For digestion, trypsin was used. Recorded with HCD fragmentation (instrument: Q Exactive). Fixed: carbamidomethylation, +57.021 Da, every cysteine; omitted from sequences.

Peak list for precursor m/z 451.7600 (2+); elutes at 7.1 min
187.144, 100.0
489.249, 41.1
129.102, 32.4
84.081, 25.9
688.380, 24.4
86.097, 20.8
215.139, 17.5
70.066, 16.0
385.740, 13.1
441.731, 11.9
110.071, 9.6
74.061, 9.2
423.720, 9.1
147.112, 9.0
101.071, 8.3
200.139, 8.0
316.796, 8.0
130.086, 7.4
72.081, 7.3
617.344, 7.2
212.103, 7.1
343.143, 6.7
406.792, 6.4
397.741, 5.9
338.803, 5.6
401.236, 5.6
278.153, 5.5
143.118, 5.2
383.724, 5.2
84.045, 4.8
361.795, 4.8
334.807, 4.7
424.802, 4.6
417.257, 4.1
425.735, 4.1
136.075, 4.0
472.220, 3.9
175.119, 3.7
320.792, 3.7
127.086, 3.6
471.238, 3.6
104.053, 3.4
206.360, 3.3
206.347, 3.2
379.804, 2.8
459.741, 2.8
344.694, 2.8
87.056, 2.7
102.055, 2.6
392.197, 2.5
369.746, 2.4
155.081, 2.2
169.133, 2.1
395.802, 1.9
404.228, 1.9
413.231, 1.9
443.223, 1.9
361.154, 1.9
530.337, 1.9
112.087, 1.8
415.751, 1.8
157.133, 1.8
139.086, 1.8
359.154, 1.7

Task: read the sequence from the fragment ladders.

Precursor record: m/z 451.7600 | charge 2+ | neutral mass 901.505 Da.

From the C-terminus, the y series, with water plus one proton (19.018) as its origin:
y1 147.112: +128.094 = K
y2 278.153: +131.041 = M
y3 392.197: +114.044 = N
y4 489.249: +97.052 = P
y5 617.344: +128.095 = K
y6 688.380: +71.036 = A
The gap from the last y ion to the whole peptide (MH+) is 214.13, which corresponds to perhaps L/I + T (order unknown)

So far the sequence reads <214.13>AKPNMK, with masses in place of the unread parts.

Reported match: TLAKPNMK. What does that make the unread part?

Gap 214.13 -> TL (214.132)
Total: 901.506 Da calculated, 901.505 Da from the precursor.

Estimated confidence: secure
Assigned peaks: [(187.144, "a2"), (489.249, "y4"), (129.102, "y1-H2O"), (84.081, "immonium K-NH3"), (688.380, "y6"), (86.097, "immonium L/I"), (215.139, "b2"), (70.066, "immonium P"), (74.061, "a1"), (147.112, "y1"), (200.139, "internal AK"), (130.086, "y1-NH3"), (617.344, "y5"), (212.103, "internal PN"), (343.143, "internal PNM"), (401.236, "y7(2+)"), (278.153, "y2"), (472.220, "y4-NH3"), (471.238, "y4-H2O"), (104.053, "immonium M"), (344.694, "y6(2+)"), (87.056, "immonium N"), (392.197, "y3")]